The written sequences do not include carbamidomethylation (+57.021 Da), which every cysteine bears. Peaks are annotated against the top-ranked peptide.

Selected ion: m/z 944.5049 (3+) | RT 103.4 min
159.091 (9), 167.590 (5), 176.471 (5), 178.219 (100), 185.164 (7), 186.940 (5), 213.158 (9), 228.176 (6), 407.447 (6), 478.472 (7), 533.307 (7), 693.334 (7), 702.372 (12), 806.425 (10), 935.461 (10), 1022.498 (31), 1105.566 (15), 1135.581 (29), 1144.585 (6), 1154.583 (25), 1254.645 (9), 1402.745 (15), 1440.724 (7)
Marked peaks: y(5) = 533.307, y(6) = 693.334, y(7) = 806.425, y(8) = 935.461, y(9) = 1022.498, y(10) = 1135.581, y(13) = 1402.745, b(2) = 213.158, y(20)-H2O++ = 1144.585, a(2) = 185.164
Best candidate: VLIEATK[GG]AFLDNPGILSELCGTLSR
Conf.: 90%
Next best: none in contention
PTMs: a diglycine remnant of ubiquitin on K7; Precursor mass error: +1.1 ppm; Explained intensity: 38%; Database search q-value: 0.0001; From protein: Armadillo repeat-containing protein 6 (ARMC6, Q6NXE6); Precursor neutral mass: 2830.493 Da; Order not fixed by the main ion series: V1-L2, I3-N12, P13-I15, G21-R25

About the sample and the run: The origin of the sample is Homo sapiens. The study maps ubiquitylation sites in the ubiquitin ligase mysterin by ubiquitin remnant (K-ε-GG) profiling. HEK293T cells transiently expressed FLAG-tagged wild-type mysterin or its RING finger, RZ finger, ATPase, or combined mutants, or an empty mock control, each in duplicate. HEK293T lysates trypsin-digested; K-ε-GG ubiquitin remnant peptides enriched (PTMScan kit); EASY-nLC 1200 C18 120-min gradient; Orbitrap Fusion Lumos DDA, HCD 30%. Sample conditions: strain: HEK293T; material: cells; genotype: mysterin RZ finger mutant (H4509A) overexpression; extract: K-ε-GG ubiquitin remnant peptide enrichment. The digesting enzyme was trypsin. Fragmentation: HCD; instrument: Orbitrap Fusion Lumos.